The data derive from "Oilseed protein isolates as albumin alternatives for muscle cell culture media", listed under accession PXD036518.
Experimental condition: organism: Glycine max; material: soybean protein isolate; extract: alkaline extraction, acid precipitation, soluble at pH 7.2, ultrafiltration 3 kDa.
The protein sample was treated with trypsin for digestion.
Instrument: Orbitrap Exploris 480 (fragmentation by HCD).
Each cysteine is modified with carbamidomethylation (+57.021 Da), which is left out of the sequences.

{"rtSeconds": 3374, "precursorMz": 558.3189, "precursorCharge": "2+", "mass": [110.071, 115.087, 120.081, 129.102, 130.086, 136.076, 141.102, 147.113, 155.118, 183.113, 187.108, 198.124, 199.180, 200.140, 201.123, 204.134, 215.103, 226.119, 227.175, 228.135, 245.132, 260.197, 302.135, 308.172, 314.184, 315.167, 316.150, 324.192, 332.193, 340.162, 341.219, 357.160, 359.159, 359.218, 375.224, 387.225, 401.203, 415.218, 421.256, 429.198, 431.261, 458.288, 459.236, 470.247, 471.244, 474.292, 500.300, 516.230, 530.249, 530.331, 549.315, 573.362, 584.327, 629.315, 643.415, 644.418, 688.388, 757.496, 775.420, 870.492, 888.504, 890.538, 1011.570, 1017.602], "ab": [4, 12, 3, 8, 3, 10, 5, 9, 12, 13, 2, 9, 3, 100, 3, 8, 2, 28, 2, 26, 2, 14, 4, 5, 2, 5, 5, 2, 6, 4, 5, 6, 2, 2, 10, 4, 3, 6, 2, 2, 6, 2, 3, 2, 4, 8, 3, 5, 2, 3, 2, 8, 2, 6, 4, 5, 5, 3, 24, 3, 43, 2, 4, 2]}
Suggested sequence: NILSDVVDLK
Assignment confidence: confident
Competing matches: none
Formula: C49H86N12O17; Backbone bonds with an ion: 8 of 9; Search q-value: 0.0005; Source protein: Lectin (LE1, P05046); Location: 220-229; Organism: Glycine max; Peptide ends: one end was not made by the enzyme; Order not fixed by the main ion series: N1-I2
Assigned peaks: 129.102 = y1-H2O, 130.086 = y1-NH3, 147.113 = y1, 183.113 = int. LS-H2O, 187.108 = int. DV-CO, 199.180 = int. IL-CO, 200.140 = a2, 201.123 = int. LS, 215.103 = int. DV, 227.175 = int. IL, 228.135 = b2, 260.197 = y2, 302.135 = int. SDV, 316.150 = int. LSD, 324.192 = b3-NH3, 341.219 = b3, 375.224 = y3, 401.203 = int. SDVV, 415.218 = int. LSDV, 429.198 = int. DVVD, 474.292 = y4, 549.315 = parent-H2O++, 573.362 = y5, 688.388 = y6, 775.420 = y7, 870.492 = y8-H2O, 888.504 = y8